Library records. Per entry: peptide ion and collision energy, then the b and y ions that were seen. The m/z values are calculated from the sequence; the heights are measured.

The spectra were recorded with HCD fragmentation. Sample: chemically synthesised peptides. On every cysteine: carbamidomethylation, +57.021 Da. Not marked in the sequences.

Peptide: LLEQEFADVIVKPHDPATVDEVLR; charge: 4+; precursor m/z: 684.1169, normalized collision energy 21
    mz=836.431, I=999, ion=y22+++
    mz=227.175, I=407, ion=b2
    mz=793.417, I=222, ion=y21+++
    mz=500.277, I=185, ion=y9++
    mz=831.425, I=148, ion=b7
    mz=631.341, I=111, ion=y5
    mz=707.716, I=111, ion=y19+++
    mz=750.730, I=111, ion=y20+++
    mz=788.428, I=111, ion=y14++
    mz=867.957, I=111, ion=b15++
    mz=874.125, I=111, ion=y23+++
    mz=356.218, I=74, ion=b3
    mz=578.974, I=74, ion=b15+++
    mz=635.004, I=74, ion=b17+++
    mz=730.409, I=74, ion=y6
    mz=658.693, I=37, ion=y18+++
    mz=844.970, I=37, ion=y15++
    mz=999.547, I=37, ion=y9

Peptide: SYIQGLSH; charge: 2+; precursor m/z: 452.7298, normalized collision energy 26
    mz=654.357, I=999, ion=y6
    mz=251.103, I=719, ion=b2
    mz=413.214, I=559, ion=y4
    mz=541.273, I=440, ion=y5
    mz=327.682, I=280, ion=y6++
    mz=243.109, I=210, ion=y2
    mz=156.077, I=160, ion=y1
    mz=364.187, I=110, ion=b3
    mz=409.214, I=60, ion=y7++
    mz=356.193, I=50, ion=y3
    mz=271.140, I=30, ion=y5++
    mz=207.111, I=20, ion=y4++

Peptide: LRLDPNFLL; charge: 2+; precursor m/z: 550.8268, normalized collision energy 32
    mz=709.399, I=999, ion=b6
    mz=856.468, I=989, ion=b7
    mz=498.303, I=370, ion=b4
    mz=428.737, I=190, ion=b7++
    mz=245.186, I=160, ion=y2
    mz=355.203, I=110, ion=b6++
    mz=969.552, I=100, ion=b8
    mz=132.102, I=90, ion=y1
    mz=595.356, I=70, ion=b5
    mz=270.192, I=20, ion=b2
    mz=298.182, I=20, ion=b5++
    mz=485.279, I=20, ion=b8++
    mz=383.277, I=10, ion=b3

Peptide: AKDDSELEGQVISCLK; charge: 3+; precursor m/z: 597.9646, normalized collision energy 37
    mz=507.260, I=999, ion=y4
    mz=620.344, I=889, ion=y5
    mz=719.412, I=509, ion=y6
    mz=646.268, I=320, ion=b6
    mz=420.228, I=280, ion=y3
    mz=759.352, I=260, ion=b7
    mz=260.197, I=230, ion=y2
    mz=147.113, I=160, ion=y1
    mz=904.492, I=160, ion=y8
    mz=888.395, I=140, ion=b8
    mz=200.139, I=130, ion=b2
    mz=1073.475, I=120, ion=b10
    mz=430.193, I=100, ion=b4
    mz=517.225, I=60, ion=b5
    mz=315.166, I=50, ion=b3
    mz=945.416, I=50, ion=b9
    mz=310.675, I=40, ion=y5++
    mz=847.471, I=30, ion=y7
    mz=1033.535, I=30, ion=y9
    mz=323.638, I=20, ion=b6++
    mz=380.180, I=20, ion=b7++

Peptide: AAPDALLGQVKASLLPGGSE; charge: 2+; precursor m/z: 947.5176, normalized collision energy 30
    mz=446.188, I=999, ion=y5
    mz=1448.847, I=110, ion=b15
    mz=539.282, I=100, ion=b6
    mz=559.272, I=90, ion=y6
    mz=1242.669, I=90, ion=y13
    mz=936.515, I=80, ion=b10
    mz=652.366, I=70, ion=b7
    mz=837.446, I=50, ion=b9
    mz=1355.753, I=50, ion=y14
    mz=426.198, I=40, ion=b5
    mz=958.520, I=40, ion=y10
    mz=1335.763, I=40, ion=b14
    mz=292.114, I=30, ion=y3
    mz=1057.589, I=30, ion=y11
    mz=1135.647, I=30, ion=b12
    mz=1222.679, I=30, ion=b13
    mz=148.060, I=20, ion=y1
    mz=235.092, I=20, ion=y2
    mz=349.135, I=20, ion=y4
    mz=759.388, I=20, ion=y8